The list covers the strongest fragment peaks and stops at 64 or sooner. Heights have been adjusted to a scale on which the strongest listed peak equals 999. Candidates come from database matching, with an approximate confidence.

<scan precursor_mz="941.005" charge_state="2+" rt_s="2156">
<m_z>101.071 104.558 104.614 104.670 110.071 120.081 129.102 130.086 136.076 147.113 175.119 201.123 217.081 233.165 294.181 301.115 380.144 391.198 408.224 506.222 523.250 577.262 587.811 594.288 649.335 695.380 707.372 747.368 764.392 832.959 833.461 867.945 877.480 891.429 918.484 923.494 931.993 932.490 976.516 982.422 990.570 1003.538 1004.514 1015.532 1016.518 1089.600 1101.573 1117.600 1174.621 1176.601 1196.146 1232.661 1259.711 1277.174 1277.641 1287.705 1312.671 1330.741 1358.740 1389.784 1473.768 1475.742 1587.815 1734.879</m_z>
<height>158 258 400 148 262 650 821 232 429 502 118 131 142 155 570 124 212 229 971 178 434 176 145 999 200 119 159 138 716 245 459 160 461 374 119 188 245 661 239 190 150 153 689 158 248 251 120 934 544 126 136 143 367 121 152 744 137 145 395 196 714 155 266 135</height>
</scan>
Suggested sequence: SEYIRNQILGIADNFK
Probability correct: 90%
Modified residues: none | Elemental formula: C84H133N23O26 | Theoretical neutral mass: 1879.9792 Da | Intensity explained: 81% | Taxon: Akkermansia muciniphila
Peak identities: y1 (147.113); y2 (294.181); y3 (408.224); y4 (523.250); y5 (594.288); y6 (707.372); y7 (764.392); y8 (877.480); y9 (990.570); y11 (1232.661); y14(2+) (832.959); b2 (217.081); b3 (380.144); b5 (649.335); b7 (891.429); b8 (1004.514); b9 (1117.600); b10 (1174.621); b10(2+) (587.811); b11 (1287.705); b12 (1358.740); b13 (1473.768); b14 (1587.815); b15 (1734.879); b15(2+) (867.945); y1-H2O (129.102); y1-NH3 (130.086); y3-NH3 (391.198); y4-NH3 (506.222); y5-NH3 (577.262); y7-NH3 (747.368); a8 (976.516); a9 (1089.600); a11 (1259.711); a12 (1330.741); precursor-H2O(2+) (931.993); precursor-NH3(2+) (932.490); int. ADN (301.115); Q immonium (101.071); F immonium (120.081); Y immonium (136.076); y14(2+) isotope (833.461)

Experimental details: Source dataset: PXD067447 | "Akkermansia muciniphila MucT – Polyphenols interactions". Source species: Akkermansia muciniphila ATCC BAA-835. The sample: strain: MucT (ATCC BAA-835); material: cells; medium: basal medium; treatment: vehicle control; time: 21 h. The protein sample was treated with trypsin for digestion. The mass spectrometer used was Orbitrap Exploris 480, with HCD as the fragmentation method.